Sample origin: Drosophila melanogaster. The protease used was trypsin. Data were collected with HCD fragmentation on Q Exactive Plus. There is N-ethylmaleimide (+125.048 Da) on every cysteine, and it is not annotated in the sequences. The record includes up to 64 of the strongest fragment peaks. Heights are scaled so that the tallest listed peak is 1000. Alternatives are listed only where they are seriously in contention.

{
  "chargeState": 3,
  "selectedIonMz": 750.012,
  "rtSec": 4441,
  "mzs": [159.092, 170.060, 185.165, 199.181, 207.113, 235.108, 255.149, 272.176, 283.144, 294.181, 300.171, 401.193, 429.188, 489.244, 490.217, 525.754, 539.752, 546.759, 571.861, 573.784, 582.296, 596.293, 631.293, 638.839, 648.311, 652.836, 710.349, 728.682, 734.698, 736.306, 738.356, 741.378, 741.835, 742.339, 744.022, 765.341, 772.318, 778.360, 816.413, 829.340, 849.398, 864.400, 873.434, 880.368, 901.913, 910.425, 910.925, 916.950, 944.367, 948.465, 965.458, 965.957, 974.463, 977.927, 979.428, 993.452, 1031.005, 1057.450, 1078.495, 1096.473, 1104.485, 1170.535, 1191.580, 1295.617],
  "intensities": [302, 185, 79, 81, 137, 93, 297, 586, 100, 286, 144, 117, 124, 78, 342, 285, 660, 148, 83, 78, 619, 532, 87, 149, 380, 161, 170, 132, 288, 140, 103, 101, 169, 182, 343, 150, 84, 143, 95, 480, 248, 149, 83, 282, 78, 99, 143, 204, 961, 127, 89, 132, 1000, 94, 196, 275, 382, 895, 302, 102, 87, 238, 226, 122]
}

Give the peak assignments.
294.18 is y2, 772.32 is y6, 829.34 is y7, 944.37 is y8, 1057.45 is y9, 1170.54 is y10, 910.43 is y16++, 235.11 is b2, 429.19 is b4, 736.31 is b7, 864.40 is b8, 979.43 is b9, 490.22 is b9++, 1078.50 is b10, 539.75 is b10++, 1191.58 is b11, 596.29 is b11++, 652.84 is b12++, 710.35 is b13++, 977.93 is b18++, 765.34 is y7-CH4SO, 880.37 is y8-CH4SO, 993.45 is y9-CH4SO, 901.91 is y16-NH3++, 207.11 is a2, 401.19 is a4, 728.68 is precursor-CH4SO+++, 910.93 is y16++ iso1

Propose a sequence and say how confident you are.
#1 YAGHGSYKDVIIDGSM[+15.9949]EDFK [high]

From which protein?
EG:22E5.5 protein (EG:22E5.5, Q7K7B5), residues 583 to 602 (not unique: other genes encoding it, 1).

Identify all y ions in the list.
y2, y6, y7, y8, y9, y10 and y16.